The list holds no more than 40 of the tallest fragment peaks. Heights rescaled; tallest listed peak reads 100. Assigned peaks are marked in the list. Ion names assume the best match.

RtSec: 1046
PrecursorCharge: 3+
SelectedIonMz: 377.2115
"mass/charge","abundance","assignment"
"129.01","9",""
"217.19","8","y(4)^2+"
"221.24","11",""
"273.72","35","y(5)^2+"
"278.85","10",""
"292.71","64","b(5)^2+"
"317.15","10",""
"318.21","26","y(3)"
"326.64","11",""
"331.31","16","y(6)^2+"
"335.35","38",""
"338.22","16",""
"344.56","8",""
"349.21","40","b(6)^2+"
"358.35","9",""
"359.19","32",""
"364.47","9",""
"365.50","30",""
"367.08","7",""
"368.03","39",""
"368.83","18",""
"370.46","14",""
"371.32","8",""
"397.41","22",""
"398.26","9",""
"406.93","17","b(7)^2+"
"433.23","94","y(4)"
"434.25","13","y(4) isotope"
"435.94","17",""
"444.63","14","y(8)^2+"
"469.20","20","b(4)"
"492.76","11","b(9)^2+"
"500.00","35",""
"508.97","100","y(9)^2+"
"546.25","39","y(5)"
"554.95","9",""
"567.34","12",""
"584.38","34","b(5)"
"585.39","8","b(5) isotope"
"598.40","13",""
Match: IKQVDLN[Deamidated]GNK
How sure: 0.98
Theoretical neutral mass: 1128.6139 Da | Precursor error: -1.1 ppm | Explained intensity: 58% | Cleavages seen: 7 of 9 | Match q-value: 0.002 | Precursor neutral mass: 1128.613 Da

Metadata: Experimental condition: run type: fraction series; organism: Methanosaeta and Candidatus Velamenicoccus archaeovorus (enrichment culture); material: cells; medium: methanogenic medium with limonene as carbon source; fraction: gel slice 02. Proteins were cut into peptides with trypsin. Measured on LTQ Orbitrap Velos (CID). The fragment scans are low resolution (about ±0.5 m/z).